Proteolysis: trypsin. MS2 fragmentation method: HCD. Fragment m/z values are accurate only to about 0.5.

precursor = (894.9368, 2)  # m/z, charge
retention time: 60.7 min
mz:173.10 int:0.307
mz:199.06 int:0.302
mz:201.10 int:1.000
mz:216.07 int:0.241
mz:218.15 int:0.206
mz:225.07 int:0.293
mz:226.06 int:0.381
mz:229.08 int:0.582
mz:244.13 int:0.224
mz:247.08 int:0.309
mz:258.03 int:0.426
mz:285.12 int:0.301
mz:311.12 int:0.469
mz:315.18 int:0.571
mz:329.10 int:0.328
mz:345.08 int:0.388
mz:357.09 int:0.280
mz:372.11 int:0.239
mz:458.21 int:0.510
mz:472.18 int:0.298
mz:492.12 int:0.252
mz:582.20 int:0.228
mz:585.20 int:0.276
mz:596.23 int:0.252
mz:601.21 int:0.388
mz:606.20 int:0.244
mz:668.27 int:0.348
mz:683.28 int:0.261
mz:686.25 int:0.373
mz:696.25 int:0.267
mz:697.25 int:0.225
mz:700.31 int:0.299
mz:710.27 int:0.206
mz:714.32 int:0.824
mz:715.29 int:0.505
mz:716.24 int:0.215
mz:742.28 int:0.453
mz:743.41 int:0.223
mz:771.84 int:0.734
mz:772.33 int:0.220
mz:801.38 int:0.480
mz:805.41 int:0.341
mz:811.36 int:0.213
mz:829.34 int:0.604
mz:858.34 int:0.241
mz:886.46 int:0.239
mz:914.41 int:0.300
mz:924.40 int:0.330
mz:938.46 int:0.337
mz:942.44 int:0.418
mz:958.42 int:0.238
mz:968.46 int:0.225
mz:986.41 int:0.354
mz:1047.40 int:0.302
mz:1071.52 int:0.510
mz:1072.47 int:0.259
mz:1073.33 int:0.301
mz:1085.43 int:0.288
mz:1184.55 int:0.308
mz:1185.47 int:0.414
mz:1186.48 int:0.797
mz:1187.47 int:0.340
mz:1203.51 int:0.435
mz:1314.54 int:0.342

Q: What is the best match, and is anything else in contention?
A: LSQEFHSLEDKLDLD
Certainty: 0.99
Not ruled out: n/a

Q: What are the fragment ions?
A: 173.10 is a(2) | 201.10 is b(2) | 247.08 is y(2) | 311.12 is b(3)-H2O | 329.10 is b(3) | 458.21 is b(4) | 700.31 is y(6)-H2O | 714.32 is a(6) or b(12)++ | 742.28 is b(6) | 743.41 is b(6) 13C | 771.84 is b(13)++ | 811.36 is b(7)-H2O | 829.34 is b(7) | 914.41 is a(8) | 924.40 is b(8)-H2O | 942.44 is b(8) | 1047.40 is y(9) | 1071.52 is b(9) | 1072.47 is b(9) 13C | 1184.55 is y(10) | 1186.48 is b(10) | 1187.47 is b(10) 13C | 1314.54 is b(11)

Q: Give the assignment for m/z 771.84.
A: Identity of m/z 771.84: b(13)++ - the first 13 residues (LSQEFHSLEDKLD), charge 2+.